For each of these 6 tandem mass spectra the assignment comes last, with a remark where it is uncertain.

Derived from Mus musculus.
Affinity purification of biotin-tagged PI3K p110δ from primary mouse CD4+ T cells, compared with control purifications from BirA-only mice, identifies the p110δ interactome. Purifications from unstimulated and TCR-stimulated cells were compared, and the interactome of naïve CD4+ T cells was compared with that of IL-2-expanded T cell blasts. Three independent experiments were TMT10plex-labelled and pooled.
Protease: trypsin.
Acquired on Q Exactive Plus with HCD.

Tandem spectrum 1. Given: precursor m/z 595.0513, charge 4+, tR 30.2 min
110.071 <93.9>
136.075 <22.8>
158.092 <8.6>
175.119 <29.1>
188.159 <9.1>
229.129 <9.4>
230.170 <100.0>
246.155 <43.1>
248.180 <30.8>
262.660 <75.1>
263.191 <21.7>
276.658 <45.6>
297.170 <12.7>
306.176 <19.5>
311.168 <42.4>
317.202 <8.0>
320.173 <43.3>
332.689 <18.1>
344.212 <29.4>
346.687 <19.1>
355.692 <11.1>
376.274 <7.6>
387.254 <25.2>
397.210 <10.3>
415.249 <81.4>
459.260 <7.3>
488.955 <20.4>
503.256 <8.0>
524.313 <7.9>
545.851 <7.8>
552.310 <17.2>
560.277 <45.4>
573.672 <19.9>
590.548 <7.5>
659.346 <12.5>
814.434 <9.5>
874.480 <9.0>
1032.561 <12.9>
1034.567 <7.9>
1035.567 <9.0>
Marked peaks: none
Rank 1: not identified

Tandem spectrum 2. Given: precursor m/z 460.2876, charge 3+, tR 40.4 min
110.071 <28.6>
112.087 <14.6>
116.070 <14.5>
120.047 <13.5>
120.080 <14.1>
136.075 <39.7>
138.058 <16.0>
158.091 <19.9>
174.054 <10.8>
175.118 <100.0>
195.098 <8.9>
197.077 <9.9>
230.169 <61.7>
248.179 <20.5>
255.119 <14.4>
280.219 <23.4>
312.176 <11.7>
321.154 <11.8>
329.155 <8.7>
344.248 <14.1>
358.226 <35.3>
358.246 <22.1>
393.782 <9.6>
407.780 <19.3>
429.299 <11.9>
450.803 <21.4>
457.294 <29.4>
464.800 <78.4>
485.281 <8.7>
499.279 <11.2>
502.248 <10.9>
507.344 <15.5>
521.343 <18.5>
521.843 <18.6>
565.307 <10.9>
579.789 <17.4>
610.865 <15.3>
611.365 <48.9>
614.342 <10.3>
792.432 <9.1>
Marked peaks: 175.12 (y1), 464.80 (b4(2+)), 230.17 (whole tag), 136.08 (immonium Y), 358.25 (b2(2+)), 158.09 (y1-17), 407.78 (b3(2+)), 521.84 (b5(2+) isotope), 521.34 (b5(2+)), 112.09 (immonium R-17), 321.15 (y2-17), 565.31 (y4), 792.43 (y6)
Rank 1: [+229.1629]-K[+229.1629]QVNIYR - 0.95
Formula: C57[13C]8H109N15[15N]2O15
Residues the ladder does not order: none

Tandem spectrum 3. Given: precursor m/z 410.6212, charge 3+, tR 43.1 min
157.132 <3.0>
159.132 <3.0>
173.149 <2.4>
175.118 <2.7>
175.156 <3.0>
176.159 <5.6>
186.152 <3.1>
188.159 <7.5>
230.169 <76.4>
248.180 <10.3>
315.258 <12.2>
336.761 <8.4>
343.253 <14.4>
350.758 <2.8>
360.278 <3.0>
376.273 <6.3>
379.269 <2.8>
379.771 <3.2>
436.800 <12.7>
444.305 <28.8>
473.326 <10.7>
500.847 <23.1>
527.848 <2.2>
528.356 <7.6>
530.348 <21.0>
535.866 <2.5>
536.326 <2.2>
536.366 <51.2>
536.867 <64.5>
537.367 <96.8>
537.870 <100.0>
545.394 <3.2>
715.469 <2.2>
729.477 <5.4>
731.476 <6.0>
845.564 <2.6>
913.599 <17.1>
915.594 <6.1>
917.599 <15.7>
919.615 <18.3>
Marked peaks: none
Rank 1: unknown

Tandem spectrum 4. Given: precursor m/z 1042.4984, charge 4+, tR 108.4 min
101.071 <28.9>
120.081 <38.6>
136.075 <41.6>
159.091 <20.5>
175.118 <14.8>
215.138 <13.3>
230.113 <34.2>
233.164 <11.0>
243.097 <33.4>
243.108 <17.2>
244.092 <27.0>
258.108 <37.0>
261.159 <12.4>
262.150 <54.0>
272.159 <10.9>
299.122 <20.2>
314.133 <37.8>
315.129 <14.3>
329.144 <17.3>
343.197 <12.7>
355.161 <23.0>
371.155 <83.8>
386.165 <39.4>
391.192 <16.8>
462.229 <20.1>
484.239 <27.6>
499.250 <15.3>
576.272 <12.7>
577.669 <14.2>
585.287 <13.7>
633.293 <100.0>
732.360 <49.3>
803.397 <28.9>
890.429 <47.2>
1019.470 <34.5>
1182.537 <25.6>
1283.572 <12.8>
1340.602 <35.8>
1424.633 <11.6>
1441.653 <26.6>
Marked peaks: none
Rank 1: not identified

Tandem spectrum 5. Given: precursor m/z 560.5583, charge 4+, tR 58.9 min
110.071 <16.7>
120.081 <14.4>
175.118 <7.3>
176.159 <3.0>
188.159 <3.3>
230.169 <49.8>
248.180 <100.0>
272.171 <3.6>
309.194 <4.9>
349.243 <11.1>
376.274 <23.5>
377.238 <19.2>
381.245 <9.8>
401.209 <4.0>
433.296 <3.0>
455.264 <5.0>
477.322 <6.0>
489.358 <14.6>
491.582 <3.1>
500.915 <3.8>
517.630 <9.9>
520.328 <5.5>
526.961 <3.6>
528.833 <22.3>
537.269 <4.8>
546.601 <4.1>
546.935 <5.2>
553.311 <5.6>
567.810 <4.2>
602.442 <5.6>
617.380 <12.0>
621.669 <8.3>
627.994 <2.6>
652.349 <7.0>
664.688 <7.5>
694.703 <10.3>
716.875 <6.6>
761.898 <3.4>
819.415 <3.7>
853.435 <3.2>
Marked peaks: none
Rank 1: no reliable match

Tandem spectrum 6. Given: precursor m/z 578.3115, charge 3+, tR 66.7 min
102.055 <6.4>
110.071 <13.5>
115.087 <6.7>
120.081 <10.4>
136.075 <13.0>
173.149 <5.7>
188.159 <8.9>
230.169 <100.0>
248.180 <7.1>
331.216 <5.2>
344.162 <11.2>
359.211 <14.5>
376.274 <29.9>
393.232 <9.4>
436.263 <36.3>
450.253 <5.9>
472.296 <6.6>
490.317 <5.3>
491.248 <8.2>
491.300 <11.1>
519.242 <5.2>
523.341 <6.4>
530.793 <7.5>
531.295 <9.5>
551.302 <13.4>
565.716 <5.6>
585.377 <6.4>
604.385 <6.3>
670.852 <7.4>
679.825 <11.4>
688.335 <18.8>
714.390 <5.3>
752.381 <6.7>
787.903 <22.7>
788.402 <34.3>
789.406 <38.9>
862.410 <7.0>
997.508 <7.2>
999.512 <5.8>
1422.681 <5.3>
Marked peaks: none
Rank 1: unidentified